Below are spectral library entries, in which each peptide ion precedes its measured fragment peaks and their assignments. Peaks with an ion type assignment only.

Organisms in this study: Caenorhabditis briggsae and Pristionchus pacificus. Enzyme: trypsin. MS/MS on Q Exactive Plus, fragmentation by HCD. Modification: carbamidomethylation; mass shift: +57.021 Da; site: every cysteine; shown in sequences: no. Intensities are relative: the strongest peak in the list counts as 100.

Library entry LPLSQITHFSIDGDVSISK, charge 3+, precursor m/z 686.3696
147.113  8 <y1> / 183.149  55 <a2> / 211.144  50 <b2> / 234.145  24 <y2> /
445.760  14 <b8²⁺> / 533.331  12 <y5> / 648.675  100 <y18³⁺> / 688.349  12 <y7-NH3> /
703.353  10 <y13²⁺> / 705.379  21 <y7> / 820.405  23 <y8> / 867.441  60 <y16²⁺> /
923.982  47 <y17²⁺> / 933.484  14 <y9> / 972.510  29 <y18²⁺> / 1020.522  28 <y10> /
1167.596  16 <y11>
ID confidence: 99%

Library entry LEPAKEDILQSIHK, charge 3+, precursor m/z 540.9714
129.103  19 <y1-H2O> / 147.113  13 <y1> / 215.139  69 <a2> / 243.134  36 <b2> /
284.172  10 <y2> / 460.262  25 <y12³⁺> / 467.262  8 <y4-NH3> / 484.286  7 <y4> /
605.841  12 <y10²⁺> / 612.346  12 <y5> / 641.362  13 <y11²⁺> / 654.349  7 <int(PAKEDI)> /
689.888  100 <y12²⁺> / 725.433  11 <y6> / 1082.590  7 <y9>
ID confidence: 99%

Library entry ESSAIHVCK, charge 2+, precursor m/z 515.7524
72.082  19 <imm. V> / 84.045  14 <imm. E-H2O> / 84.081  37 <imm. K-NH3> / 86.097  43 <imm. L/I> /
102.056  19 <a1> / 110.072  36 <imm. H> / 129.102  34 <y1-H2O> / 130.086  8 <y1-NH3> /
147.113  21 <y1> / 185.129  9 <int(AI)> / 189.087  11 <a2> / 199.071  15 <b2-H2O> /
217.082  7 <b2> / 286.103  13 <b3-H2O> / 307.143  19 <y2> / 357.140  14 <b4-H2O> /
406.211  20 <y3> / 407.716  8 <y7²⁺> / 451.230  7 <y8²⁺> / 506.754  100 <prec-H2O²⁺> /
543.273  33 <y4> / 607.289  10 <b6-H2O> / 656.348  11 <y5> / 727.387  9 <y6> /
814.422  16 <y7>
ID confidence: 99%

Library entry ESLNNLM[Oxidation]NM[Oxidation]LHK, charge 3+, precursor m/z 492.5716
102.056  37 <a1> / 110.072  19 <imm. H> / 129.102  86 <y1-H2O> / 130.087  45 <y1-NH3> /
147.113  100 <y1> / 189.087  27 <a2> / 199.071  56 <b2-H2O> / 217.082  14 <b2> /
284.173  36 <y2> / 312.156  17 <b3-H2O> / 342.179  21 <int(LNN)> / 371.189  14 <y6-CH4SO²⁺> /
397.253  16 <y3> / 403.187  38 <y6²⁺> / 427.731  24 <y7-CH4SO²⁺> / 459.730  59 <y7²⁺> /
484.755  32 <y8-CH4SO²⁺> / 508.240  25 <y8-NH3²⁺> / 516.751  61 <y8²⁺> / 540.240  14 <b5-H2O> /
541.774  29 <y9-CH4SO²⁺> / 542.276  32 <y9-CH4SO²⁺ iso1> / 565.260  95 <y9-NH3²⁺> / 573.774  93 <y9²⁺> /
598.318  16 <y10-CH4SO²⁺> / 630.315  30 <y10²⁺> / 658.333  30 <y5> / 741.375  31 <y6-CH4SO> /
805.367  41 <y6> / 918.444  23 <y7>
ID confidence: 99%